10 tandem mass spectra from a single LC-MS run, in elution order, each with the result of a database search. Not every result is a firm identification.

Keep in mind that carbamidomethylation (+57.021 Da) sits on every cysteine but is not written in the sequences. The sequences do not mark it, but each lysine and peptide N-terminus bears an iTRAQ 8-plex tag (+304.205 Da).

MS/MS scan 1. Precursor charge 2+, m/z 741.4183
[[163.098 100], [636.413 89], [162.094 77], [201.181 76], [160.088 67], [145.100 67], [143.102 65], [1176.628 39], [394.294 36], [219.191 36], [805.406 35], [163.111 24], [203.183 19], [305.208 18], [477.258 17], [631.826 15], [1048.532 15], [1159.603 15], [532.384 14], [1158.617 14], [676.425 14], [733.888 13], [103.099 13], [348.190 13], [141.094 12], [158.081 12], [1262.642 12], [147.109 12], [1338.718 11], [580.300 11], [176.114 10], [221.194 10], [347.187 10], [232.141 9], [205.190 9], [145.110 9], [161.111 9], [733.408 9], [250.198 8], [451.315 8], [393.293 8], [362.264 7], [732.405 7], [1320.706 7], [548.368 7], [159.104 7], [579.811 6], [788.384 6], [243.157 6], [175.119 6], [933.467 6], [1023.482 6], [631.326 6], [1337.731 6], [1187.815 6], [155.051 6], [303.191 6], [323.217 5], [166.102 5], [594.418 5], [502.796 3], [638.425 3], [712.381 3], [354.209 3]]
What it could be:
1. GDRGDAGPK selected as M+1 50%
Precursor neutral mass: 1480.822 Da (M+1 peak)
Peaks accounted for: 305.21 (cleaved tag) | 451.32 (y1) | 477.26 (b2) | 502.80 (y7++) | 548.37 (y2) | 676.43 (y4) | 732.41 (precursor-NH3++) | 788.38 (b5-NH3) | 805.41 (b5) | 933.47 (b7)

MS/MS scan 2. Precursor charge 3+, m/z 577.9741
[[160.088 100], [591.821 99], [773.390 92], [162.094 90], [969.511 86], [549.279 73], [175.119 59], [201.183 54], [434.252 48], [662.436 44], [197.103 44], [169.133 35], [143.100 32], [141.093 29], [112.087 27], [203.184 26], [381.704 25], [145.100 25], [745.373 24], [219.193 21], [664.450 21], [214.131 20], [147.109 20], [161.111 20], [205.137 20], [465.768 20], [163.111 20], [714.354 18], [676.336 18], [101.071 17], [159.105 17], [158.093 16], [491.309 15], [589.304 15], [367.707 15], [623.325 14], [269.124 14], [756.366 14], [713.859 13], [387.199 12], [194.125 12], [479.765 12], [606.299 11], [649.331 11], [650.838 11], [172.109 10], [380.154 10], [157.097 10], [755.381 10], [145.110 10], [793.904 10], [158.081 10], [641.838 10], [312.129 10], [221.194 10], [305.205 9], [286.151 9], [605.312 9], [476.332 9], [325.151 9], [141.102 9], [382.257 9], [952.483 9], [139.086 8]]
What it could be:
1. EDGRPVPSGTQQR selected as M+1 99%
Precursor neutral mass: 1730.900 Da (M+1 peak)
Peaks accounted for: 101.07 (imm. Q) | 112.09 (imm. R-NH3) | 158.09 (y1-NH3) | 175.12 (y1) | 214.13 (int(GR)) | 286.15 (y2-NH3) | 381.70 (b4++) | 387.20 (y7++) | 434.25 (b1) | 479.77 (b6++) | 549.28 (b2) | 589.30 (y5) | 591.82 (y11++) | 606.30 (b3) | 641.84 (b10-H2O++) | 649.33 (y12++) | 650.84 (b10++) | 676.34 (y6) | 745.37 (b4-NH3) | 755.38 (y7-H2O) | 756.37 (y7-NH3) | 773.39 (y7) | 952.48 (y9-NH3) | 969.51 (y9)

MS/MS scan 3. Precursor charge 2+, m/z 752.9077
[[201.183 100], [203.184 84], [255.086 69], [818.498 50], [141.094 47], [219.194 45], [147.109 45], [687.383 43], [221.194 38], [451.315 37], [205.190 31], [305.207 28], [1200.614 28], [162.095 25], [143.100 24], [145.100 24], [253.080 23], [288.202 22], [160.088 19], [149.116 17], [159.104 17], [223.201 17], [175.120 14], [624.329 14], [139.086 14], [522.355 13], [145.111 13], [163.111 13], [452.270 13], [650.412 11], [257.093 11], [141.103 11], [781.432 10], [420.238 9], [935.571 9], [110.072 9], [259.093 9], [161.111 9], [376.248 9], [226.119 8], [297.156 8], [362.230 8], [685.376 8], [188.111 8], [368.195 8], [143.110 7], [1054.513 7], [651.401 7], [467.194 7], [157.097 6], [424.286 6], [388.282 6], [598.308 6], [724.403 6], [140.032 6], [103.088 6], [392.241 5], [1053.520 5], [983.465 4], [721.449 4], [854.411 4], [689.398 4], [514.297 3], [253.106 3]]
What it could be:
1. FGDTEEAK 60%
Precursor neutral mass: 1503.801 Da
Peaks accounted for: 424.29 (a1) | 451.32 (y1) | 522.36 (y2) | 624.33 (b3) | 651.40 (y3) | 854.41 (b5) | 983.47 (b6) | 1053.52 (y7) | 1054.51 (b7)

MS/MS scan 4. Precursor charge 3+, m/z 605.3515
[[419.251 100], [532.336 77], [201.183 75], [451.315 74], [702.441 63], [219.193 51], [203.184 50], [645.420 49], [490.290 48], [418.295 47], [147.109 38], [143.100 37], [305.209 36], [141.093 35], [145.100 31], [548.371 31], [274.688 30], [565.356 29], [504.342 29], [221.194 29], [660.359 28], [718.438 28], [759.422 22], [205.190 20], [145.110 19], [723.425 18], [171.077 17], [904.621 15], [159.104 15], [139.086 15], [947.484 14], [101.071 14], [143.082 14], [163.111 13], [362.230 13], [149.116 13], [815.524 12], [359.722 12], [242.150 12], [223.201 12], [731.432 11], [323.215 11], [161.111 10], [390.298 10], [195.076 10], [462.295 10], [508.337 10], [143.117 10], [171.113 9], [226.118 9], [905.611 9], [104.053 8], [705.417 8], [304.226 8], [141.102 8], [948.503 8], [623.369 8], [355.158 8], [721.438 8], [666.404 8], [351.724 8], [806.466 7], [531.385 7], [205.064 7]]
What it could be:
1. NIIGLQM(+15.99)GTNK selected as M+1 98%
Precursor neutral mass: 1813.033 Da (M+1 peak)
Peaks accounted for: 101.07 (imm. Q) | 104.05 (imm. M) | 305.21 (cleaved tag) | 419.25 (b1) | 451.32 (y1) | 504.34 (a2) | 532.34 (b2) | 565.36 (y2) | 645.42 (b3) | 666.40 (y3) | 702.44 (b4) | 705.42 (y4-H2O) | 723.43 (y4) | 806.47 (y5-CH4SO) | 815.52 (b5)

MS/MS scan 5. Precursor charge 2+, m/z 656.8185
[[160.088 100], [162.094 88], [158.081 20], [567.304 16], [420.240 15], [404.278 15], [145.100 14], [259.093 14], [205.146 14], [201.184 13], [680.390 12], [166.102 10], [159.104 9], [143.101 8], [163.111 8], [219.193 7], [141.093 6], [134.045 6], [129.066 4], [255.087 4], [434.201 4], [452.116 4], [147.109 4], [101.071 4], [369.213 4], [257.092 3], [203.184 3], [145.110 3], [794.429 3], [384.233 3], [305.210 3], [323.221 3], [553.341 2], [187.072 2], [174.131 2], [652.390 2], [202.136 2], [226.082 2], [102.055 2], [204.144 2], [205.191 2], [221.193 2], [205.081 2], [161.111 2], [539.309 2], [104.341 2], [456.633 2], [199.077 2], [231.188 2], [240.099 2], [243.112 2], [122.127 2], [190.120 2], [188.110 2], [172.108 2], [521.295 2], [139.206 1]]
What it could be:
1. DFLNQEGAD 75%
Precursor neutral mass: 1311.622 Da
Peaks accounted for: 101.07 (imm. Q) | 102.06 (imm. E) | 134.05 (y1) | 187.07 (y2-H2O) | 205.08 (y2) | 305.21 (cleaved tag) | 420.24 (b1) | 539.31 (a2) | 567.30 (b2) | 652.39 (a3) | 680.39 (b3) | 794.43 (b4)

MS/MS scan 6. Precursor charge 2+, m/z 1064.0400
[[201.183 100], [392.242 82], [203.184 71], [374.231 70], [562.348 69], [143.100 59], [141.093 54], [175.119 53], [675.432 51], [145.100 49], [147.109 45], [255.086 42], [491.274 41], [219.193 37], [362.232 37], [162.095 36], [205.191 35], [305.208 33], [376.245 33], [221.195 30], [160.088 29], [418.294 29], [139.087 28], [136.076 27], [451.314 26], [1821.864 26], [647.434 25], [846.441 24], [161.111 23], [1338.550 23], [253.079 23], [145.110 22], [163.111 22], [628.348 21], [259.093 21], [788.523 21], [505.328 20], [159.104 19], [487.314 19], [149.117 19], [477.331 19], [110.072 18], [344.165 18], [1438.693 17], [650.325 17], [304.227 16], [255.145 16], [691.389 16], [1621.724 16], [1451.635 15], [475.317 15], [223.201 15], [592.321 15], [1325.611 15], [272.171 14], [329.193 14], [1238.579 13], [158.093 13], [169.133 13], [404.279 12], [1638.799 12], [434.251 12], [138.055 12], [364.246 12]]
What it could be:
1. SLGLICDGCPVGYTGPR selected as M+1 99%
Precursor neutral mass: 2126.065 Da (M+1 peak)
Peaks accounted for: 136.08 (imm. Y) | 158.09 (y1-NH3) | 175.12 (y1) | 255.15 (y2-NH3) | 272.17 (y2) | 329.19 (y3) | 364.25 (a1) | 392.24 (b1) | 477.33 (a2) | 487.31 (b2-H2O) | 505.33 (b2) | 562.35 (b3) | 647.43 (a4) | 650.33 (y6) | 675.43 (b4) | 788.52 (b5) | 846.44 (y8) | 1338.55 (y12) | 1451.64 (y13) | 1621.72 (y15)

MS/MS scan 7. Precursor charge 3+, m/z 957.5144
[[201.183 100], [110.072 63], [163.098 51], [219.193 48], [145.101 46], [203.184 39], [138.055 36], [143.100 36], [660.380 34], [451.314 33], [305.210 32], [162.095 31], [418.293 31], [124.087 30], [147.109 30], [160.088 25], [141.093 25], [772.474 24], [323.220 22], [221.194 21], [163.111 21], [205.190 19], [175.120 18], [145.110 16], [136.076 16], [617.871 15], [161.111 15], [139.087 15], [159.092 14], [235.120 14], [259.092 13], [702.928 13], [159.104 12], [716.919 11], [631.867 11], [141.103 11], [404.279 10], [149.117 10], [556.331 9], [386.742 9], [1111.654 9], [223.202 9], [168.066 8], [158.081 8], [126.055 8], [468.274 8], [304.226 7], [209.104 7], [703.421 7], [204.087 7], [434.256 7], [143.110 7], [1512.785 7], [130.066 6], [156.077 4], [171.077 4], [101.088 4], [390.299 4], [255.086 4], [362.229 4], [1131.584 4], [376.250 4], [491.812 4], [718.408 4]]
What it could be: not identified
Precursor neutral mass: 2869.521 Da

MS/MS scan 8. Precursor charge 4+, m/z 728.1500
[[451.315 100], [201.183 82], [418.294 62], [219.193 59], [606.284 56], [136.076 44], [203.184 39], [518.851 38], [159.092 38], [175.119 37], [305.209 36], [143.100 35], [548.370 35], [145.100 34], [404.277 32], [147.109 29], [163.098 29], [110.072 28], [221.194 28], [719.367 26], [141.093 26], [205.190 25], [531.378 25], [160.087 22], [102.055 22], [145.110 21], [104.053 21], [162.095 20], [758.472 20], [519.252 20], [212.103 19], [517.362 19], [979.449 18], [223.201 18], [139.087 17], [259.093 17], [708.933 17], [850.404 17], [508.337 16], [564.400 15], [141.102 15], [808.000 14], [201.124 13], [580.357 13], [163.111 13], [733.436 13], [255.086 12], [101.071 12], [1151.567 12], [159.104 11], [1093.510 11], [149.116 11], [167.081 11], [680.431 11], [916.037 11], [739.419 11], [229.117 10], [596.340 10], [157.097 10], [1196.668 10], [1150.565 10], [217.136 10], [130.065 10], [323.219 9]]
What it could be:
1. VLSKPPEGVVSEVEMLSSQER selected as M+1 99%
Precursor neutral mass: 2908.571 Da (M+1 peak)
Peaks accounted for: 101.07 (imm. Q) | 102.06 (imm. E) | 104.05 (imm. M) | 175.12 (y1) | 404.28 (b1) | 517.36 (b2) | 518.85 (b4++) | 519.25 (y4) | 606.28 (y5) | 680.43 (b7++) | 708.93 (b8++) | 719.37 (y6) | 758.47 (b9++) | 808.00 (b10++) | 850.40 (y7) | 916.04 (b12++) | 979.45 (y8)

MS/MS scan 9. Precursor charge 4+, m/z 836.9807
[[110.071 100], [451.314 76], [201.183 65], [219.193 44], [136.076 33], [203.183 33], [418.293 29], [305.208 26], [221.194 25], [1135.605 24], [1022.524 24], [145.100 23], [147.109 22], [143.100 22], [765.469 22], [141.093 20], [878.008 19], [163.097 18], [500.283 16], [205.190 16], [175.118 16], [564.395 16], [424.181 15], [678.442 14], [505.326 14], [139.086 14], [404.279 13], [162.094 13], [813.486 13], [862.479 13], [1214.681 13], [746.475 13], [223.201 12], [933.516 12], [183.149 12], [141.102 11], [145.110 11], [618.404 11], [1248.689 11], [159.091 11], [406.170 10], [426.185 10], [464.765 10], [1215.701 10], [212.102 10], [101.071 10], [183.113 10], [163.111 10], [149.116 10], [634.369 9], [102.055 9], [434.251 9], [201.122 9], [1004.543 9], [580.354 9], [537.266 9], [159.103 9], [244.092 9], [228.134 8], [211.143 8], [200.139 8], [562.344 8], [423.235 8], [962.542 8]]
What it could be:
1. ISELDAFLKEPALNEANLSNLK selected as M+3 65%
2. ISELDAFLKEPALN(+0.98)EANLSNLK selected as M+2 20%
3. ISELDAFLKEPALNEAN(+0.98)LSNLK selected as M+2 10%
Precursor neutral mass: 3343.894 Da (M+3 peak)
Peaks accounted for, taking the likeliest candidate: 102.06 (imm. E) | 305.21 (cleaved tag) | 418.29 (b1) | 451.31 (y1) | 505.33 (b2) | 564.40 (y2) | 634.37 (b3) | 678.44 (y3) | 765.47 (y4) | 813.49 (b9++) | 862.48 (b5) | 878.01 (b10++) | 933.52 (b6)

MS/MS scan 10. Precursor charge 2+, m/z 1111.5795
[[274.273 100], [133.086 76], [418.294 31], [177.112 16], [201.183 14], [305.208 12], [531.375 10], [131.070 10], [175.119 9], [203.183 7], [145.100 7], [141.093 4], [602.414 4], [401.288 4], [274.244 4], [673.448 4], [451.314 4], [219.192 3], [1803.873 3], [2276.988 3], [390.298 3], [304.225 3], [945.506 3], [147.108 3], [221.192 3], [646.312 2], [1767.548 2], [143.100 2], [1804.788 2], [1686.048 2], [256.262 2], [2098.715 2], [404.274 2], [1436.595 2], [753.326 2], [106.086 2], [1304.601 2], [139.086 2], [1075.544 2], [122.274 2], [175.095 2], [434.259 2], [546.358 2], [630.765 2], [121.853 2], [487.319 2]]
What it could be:
1. LLAALMDDEVGSGEDLLR selected as M+1 80%
Precursor neutral mass: 2221.144 Da (M+1 peak)
Peaks accounted for: 175.12 (y1) | 390.30 (a1) | 401.29 (y3) | 418.29 (b1) | 531.38 (b2) | 602.41 (b3) | 673.45 (b4) | 945.51 (y9) | 1304.60 (y12) | 1803.87 (y17)

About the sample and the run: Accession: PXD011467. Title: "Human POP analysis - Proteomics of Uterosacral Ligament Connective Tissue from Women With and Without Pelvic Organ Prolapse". Source organism: Homo sapiens. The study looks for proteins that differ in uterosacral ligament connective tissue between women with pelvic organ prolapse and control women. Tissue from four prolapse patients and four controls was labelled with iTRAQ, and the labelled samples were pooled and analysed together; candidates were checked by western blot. Proteolysis: trypsin. Source instrument: Q Exactive.